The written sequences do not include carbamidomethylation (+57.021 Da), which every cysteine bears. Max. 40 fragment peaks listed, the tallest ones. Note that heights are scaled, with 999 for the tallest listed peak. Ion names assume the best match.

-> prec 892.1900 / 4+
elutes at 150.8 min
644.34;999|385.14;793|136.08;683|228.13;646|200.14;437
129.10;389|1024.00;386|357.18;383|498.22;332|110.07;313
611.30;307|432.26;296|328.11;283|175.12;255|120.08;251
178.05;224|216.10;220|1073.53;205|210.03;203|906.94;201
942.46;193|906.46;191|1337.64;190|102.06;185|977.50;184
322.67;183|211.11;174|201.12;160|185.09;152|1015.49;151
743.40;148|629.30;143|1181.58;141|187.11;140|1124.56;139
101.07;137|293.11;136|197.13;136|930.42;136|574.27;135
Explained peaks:
| m/z | ion |
|---|---|
| 175.12 | y1 +R |
| 906.94 | y15++ |
| 942.46 | y16++ +A |
| 1024.00 | y17++ +Y |
| 1073.53 | y18++ +V |
| 1181.58 | y20++ +N(deam)T |
| 1337.64 | y23++ +PTN |
| 228.13 | b2 +NL |
| 357.18 | b3 +E |
| 1015.49 | y17-NH3++ |
| 211.11 | b2-NH3 |
| 200.14 | a2 |
| 102.06 | imm(E) |
| 110.07 | imm(H) |
| 136.08 | imm(Y) |
Peptide call: NLEYVSVSPTNN(deam)TVYASVTHSNRETEIWTPR (tentative, 45%); NLEYVSVSPTNNTVYASVTHSNRETEIWTPR via the M+1 peak (speculative, 35%); NLEYVSVSPTN(deam)NTVYASVTHSNRETEIWTPR (speculative, 15%)
Precursor neutral mass: 3564.731 Da

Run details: The sample was obtained from Homo sapiens. Experimental condition: material: peripheral blood mononuclear cells; treatment: inflammatory stimulation plus dexamethasone; extract: cytoplasmic proteins. The enzyme used for digestion was trypsin. Which fragmentation method? HCD.